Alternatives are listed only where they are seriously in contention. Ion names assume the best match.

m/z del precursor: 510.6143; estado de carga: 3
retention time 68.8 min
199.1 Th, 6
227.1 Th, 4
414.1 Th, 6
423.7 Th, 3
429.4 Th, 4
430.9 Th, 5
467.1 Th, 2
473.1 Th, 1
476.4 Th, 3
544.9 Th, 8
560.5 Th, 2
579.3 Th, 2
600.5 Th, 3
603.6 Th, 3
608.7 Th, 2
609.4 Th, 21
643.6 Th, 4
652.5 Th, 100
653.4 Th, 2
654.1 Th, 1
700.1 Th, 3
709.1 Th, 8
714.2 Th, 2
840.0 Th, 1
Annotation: y7(2+) = 430.9 | y9(2+) +ID = 544.9 | y10(2+) +Q = 608.7 | y11(2+) +S = 652.5 | y12(2+) +L = 709.1 | b2 +LL = 227.1 | y12-H2O(2+) = 700.1 | a2 = 199.1
Match: LLSQIDATRIRDE
Certainty: fairly high
Formula: C64H112N20O23
Calculated monoisotopic mass: 1528.8209 Da
Error: +0.1 ppm
Share of listed intensity explained: 69%
Bond coverage: 5 of 12
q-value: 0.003
Organism: Schizosaccharomyces pombe
Measured neutral mass: 1528.821 Da
Order not fixed by the main ion series: I5-D6, A7-E13

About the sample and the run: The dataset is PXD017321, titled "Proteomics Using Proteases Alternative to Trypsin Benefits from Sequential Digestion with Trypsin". Sample source (organism): Schizosaccharomyces pombe OY26. Sample conditions: strain: oy26; material: whole cell lysate; extract: in-gel digest with GluC. Peptides were generated by digestion with Glu-C. Fragmentation by CID; spectra measured on LTQ Orbitrap Elite. Low-resolution MS/MS; allow 0.5 m/z on fragment masses.